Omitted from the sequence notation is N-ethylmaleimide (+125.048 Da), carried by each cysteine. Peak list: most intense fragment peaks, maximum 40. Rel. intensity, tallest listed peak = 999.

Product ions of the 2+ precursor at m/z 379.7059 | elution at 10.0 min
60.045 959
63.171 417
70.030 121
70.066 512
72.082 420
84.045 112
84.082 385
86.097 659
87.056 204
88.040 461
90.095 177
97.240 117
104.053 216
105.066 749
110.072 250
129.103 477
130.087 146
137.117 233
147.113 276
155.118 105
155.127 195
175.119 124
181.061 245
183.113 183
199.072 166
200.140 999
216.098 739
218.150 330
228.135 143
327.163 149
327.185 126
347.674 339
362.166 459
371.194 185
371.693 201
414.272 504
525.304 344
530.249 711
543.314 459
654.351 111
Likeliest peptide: SQEPVAK
Estimated probability: 99%
Other candidates: none found
Chemical formula: C32H55N9O12
Monoisotopic mass: 757.3970 Da
Precursor error: +0.3 ppm
Explained intensity: 53%
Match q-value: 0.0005
Taxon: Drosophila melanogaster
Residues the ladder does not order: S1-Q2, P4-V5
Fragment assignments: 60.045: a1, 70.066: immonium P, 72.082: immonium V, 84.045: immonium E-H2O, 84.082: immonium K-NH3, 129.103: y1-H2O, 130.087: y1-NH3, 147.113: y1, 199.072: b2-NH3, 200.140: y2-H2O, 216.098: b2, 218.150: y2, 327.185: y6-H2O++, 371.194: prec-NH3++, 414.272: y4, 525.304: y5-H2O, 543.314: y5, 654.351: y6-NH3

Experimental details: Sample from Drosophila melanogaster. Experimental condition: strain: S2R+; material: cells; silac mix: Hakai knockdown (heavy) vs lacZ control knockdown (light), forward. The protease used was trypsin. Mass spectrometer: Q Exactive Plus. Fragmentation method: HCD.